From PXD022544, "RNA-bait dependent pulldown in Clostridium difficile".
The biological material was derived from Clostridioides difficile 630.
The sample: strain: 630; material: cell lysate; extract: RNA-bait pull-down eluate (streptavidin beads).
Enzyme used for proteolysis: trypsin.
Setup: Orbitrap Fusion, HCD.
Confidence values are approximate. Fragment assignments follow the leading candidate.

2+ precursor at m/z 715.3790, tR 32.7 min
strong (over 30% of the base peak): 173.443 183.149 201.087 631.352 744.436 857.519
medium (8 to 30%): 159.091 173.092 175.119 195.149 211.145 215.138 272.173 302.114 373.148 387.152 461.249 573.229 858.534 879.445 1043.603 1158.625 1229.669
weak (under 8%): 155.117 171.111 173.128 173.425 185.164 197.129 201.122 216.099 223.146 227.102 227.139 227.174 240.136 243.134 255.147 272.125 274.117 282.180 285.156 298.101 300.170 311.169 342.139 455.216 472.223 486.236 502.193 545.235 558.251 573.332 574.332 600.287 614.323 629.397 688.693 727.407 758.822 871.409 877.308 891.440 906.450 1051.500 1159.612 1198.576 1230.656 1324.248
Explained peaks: W immonium (159.091), IG internal (171.111), a2 (173.092), y1 (175.119), b2 (201.087), II internal (227.174), b3 (272.125), DW-CO internal (274.117), GIN internal (285.156), WI internal (300.170), DW internal (302.114), b4 (387.152), y4 (461.249), ADWI internal (486.236), EADW internal (502.193), a5 (545.235), b5 (573.229), y5 (574.332), y6-NH3 (614.323), y6 (631.352), y7-NH3 (727.407), y7 (744.436), y8 (857.519), y9 (1043.603), y10 (1158.625), y11 (1229.669)
Leading candidate: AEADWIIGINATR [very high]
PTMs: none | Formula: C63H100N18O20 | Calculated mass: 1428.7361 Da | Mass error: +5.1 ppm | Share of listed intensity explained: 58% | Bonds covered: 9 of 12 | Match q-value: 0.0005